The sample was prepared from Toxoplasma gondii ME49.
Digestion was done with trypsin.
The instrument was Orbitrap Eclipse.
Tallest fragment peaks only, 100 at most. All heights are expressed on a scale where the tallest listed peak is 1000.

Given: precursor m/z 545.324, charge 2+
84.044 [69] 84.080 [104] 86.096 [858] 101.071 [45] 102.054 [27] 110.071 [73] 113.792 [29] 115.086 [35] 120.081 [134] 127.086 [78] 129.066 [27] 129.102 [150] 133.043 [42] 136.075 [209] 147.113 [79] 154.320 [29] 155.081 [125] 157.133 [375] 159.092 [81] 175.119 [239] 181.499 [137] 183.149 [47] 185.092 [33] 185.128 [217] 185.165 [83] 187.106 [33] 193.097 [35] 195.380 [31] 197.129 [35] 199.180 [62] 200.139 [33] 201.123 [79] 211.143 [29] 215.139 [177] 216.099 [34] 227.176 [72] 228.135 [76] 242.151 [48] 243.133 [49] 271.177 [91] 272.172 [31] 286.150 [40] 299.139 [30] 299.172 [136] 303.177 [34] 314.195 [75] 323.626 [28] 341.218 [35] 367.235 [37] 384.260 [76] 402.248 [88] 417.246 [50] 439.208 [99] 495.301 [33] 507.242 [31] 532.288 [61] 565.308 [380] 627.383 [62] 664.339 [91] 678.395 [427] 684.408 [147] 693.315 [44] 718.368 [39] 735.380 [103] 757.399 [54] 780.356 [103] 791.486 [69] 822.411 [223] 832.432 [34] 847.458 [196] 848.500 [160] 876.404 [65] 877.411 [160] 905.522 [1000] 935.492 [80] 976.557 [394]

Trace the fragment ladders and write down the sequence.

The precursor m/z of 545.324 at charge 2+ translates to a neutral mass of 1088.633 Da.

In the y series, reading runs from the C-terminus and begins at water plus a proton (19.018):
y1 175.119: +156.101 = R
y2 303.177: +128.058 = Q
y3 402.248: +99.071 = V
y4 565.308: +163.060 = Y
y5 678.395: +113.087 = L/I
y6 791.486: +113.091 = L/I
y7 848.500: +57.014 = G
y8 905.522: +57.022 = G
y9 976.557: +71.035 = A
What remains between the final y ion and the whole peptide (MH+)? 113.08 = L/I

Beginning at a proton (1.007), read the b ions from the N-terminus:
b2 185.128: +184.121 = possibly A + L/I (order not shown)
b3 242.151: +57.023 = G
b4 299.172: +57.021 = G

We match the spectrum to LAGGLLYVQR, calculated mass 1088.634 Da. These steps cannot tell L from I.

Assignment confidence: high
Matched peaks: imm. Q-NH3 84.044, imm. L/I 86.096, imm. Q 101.071, AG internal 129.066, imm. Y 136.075, a(2) 157.133, y(1) 175.119, b(2) 185.128, LL-CO internal 199.180, VQ-CO internal 200.139, LL internal 227.176, VQ internal 228.135, b(3) 242.151, a(4) 271.177, y(2)-NH3 286.150, b(4) 299.172, y(2) 303.177, GGLL internal 341.218, y(3) 402.248, y(4) 565.308, y(5) 678.395, y(6) 791.486, y(7) 848.500, y(8) 905.522, y(9) 976.557